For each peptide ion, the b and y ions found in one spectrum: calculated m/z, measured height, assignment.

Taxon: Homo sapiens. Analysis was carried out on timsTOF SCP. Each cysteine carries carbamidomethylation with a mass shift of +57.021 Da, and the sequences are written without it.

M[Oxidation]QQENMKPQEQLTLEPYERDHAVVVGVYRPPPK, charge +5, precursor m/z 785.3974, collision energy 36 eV
276.101 46 [b2]
379.221 85 [y6^2+]
404.160 35 [b3]
438.271 51 [y4]
457.266 52 [y8^2+]
502.220 50 [b8^2+]
506.801 50 [y9^2+]
533.202 39 [b4]
556.335 76 [y10^2+]
594.372 45 [y5]
630.771 65 [b10^2+]
641.388 45 [y12^2+]
647.245 5 [b5]
694.800 29 [b11^2+]
757.436 44 [y6]
778.286 48 [b6]
845.481 48 [y15^2+]
856.504 23 [y7]
906.381 5 [b7]
913.525 27 [y8]
1012.594 100 [y9]
1040.060 27 [y18^2+]
1111.662 28 [y10]
1161.124 57 [y20^2+]
1418.827 5 [y13]

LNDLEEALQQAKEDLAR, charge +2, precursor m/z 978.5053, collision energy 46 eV
585.288 36 [b5]
731.405 100 [y6]
785.368 94 [b7]
802.442 64 [y7]
930.500 64 [y8]
1026.510 53 [b9]
1058.559 81 [y9]
1242.680 91 [y11]

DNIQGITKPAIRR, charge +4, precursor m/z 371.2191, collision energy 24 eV
306.701 33 [y5^2+]
331.220 15 [y2]
370.748 36 [y6^2+]
421.272 100 [y7^2+]
444.304 23 [y3]
477.814 30 [y8^2+]
506.325 38 [y9^2+]
515.341 27 [y4]
570.354 41 [y10^2+]
612.394 50 [y5]
740.489 19 [y6]
841.537 17 [y7]

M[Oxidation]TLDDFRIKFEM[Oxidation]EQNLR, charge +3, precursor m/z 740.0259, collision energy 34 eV
249.090 39 [b2]
402.246 86 [y3]
468.216 95 [y7^2+]
477.201 40 [b4]
530.305 75 [y4]
568.792 71 [b9^2+]
592.228 78 [b5]
642.326 93 [b10^2+]
659.347 98 [y5]
780.365 62 [b12^2+]
806.383 78 [y6]
813.925 92 [y12^2+]
844.887 64 [b13^2+]
871.438 100 [y13^2+]
895.398 28 [b7]
928.952 98 [y14^2+]
985.494 87 [y15^2+]

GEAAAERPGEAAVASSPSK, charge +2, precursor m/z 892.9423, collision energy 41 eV
331.198 100 [y3]
418.230 60 [y4]
576.299 69 [y6]
685.326 61 [b7]
817.441 44 [y9]
839.401 80 [b9]
1110.517 39 [b12]
1209.586 41 [b13]

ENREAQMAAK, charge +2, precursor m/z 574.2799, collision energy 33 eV
289.187 75 [y3]
420.228 59 [y4]
529.237 58 [b4]
548.286 53 [y5]
600.274 43 [b5]
619.323 45 [y6]
728.332 100 [b6]
748.366 40 [y7]
859.373 73 [b7]
930.410 38 [b8]
1001.447 32 [b9]

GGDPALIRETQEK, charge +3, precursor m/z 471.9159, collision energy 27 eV
230.077 48 [b3]
327.130 18 [b4]
404.214 64 [y3]
452.248 56 [y7^2+]
508.790 25 [y8^2+]
511.251 45 [b6]
544.309 100 [y9^2+]
592.835 93 [y10^2+]
634.304 75 [y5]
634.318 79 [b12^2+]
650.349 76 [y11^2+]
1016.573 21 [y8]

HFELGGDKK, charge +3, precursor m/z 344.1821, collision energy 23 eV
275.208 52 [y2]
285.135 46 [b2]
373.706 34 [y7^2+]
390.235 28 [y3]
414.177 100 [b3]
442.717 78 [b8^2+]
447.240 86 [y8^2+]
447.256 39 [y4]
504.278 60 [y5]
527.261 36 [b4]
584.283 25 [b5]
617.362 21 [y6]
746.404 36 [y7]
756.331 47 [b7]

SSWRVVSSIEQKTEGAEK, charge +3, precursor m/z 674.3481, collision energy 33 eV
381.703 75 [y7^2+]
404.214 91 [y4]
445.230 60 [b8^2+]
445.733 99 [y8^2+]
517.252 73 [b4]
533.257 75 [y5]
566.293 81 [b10^2+]
566.796 87 [y10^2+]
610.312 87 [y11^2+]
616.320 69 [b5]
630.323 87 [b11^2+]
634.304 97 [y6]
715.389 63 [b6]
744.894 94 [b13^2+]
762.399 33 [y7]
802.421 62 [b7]
809.415 79 [b14^2+]
873.444 29 [b16^2+]
889.453 36 [b8]
890.458 57 [y8]
937.966 100 [b17^2+]
967.503 14 [y17^2+]
1002.537 23 [b9]
1019.500 38 [y9]
1131.579 19 [b10]
1132.584 37 [y10]
1259.638 50 [b11]
1306.649 19 [y12]

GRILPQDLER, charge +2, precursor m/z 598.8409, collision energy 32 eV
327.214 92 [b3]
417.246 100 [y3]
440.298 80 [b4]
532.273 93 [y4]
537.351 9 [b5]
660.331 83 [y5]
665.409 69 [b6]
757.384 92 [y6]
780.436 75 [b7]
870.468 33 [y7]
893.520 83 [b8]
983.552 83 [y8]
1022.563 53 [b9]

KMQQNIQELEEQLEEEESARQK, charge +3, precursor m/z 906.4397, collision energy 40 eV
260.143 41 [b2]
372.197 46 [b6^2+]
388.201 80 [b3]
424.217 80 [y7^2+]
431.272 37 [y3]
488.738 59 [y8^2+]
500.748 66 [b8^2+]
502.310 54 [y4]
516.260 51 [b4]
553.260 78 [y9^2+]
557.290 68 [b9^2+]
589.342 32 [y5]
621.811 86 [b10^2+]
630.303 58 [b5]
673.831 65 [y11^2+]
686.332 98 [b11^2+]
743.387 60 [b6]
750.362 74 [b12^2+]
802.874 62 [y13^2+]
806.904 20 [b13^2+]
847.427 32 [y7]
859.416 77 [y14^2+]
871.425 56 [b14^2+]
871.445 43 [b7]
923.937 38 [y15^2+]
976.469 55 [y8]
987.966 61 [y16^2+]
1000.467 67 [b16^2+]
1000.488 70 [b8]
1044.508 58 [y17^2+]
1105.512 100 [y9]
1113.572 31 [b9]
1242.615 25 [b10]

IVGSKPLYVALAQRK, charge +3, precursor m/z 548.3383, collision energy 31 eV
357.213 27 [b4]
393.253 46 [y7^2+]
431.272 39 [y3]
502.310 39 [y4]
579.853 66 [y10^2+]
582.361 18 [b6]
615.394 43 [y5]
643.901 41 [y11^2+]
686.431 59 [y6]
687.417 50 [y12^2+]
695.445 34 [b7]
715.928 49 [y13^2+]
748.951 35 [b14^2+]
765.462 76 [y14^2+]
785.499 100 [y7]
858.508 22 [b8]
948.562 10 [y8]
957.577 21 [b9]
1061.647 42 [y9]
1158.699 53 [y10]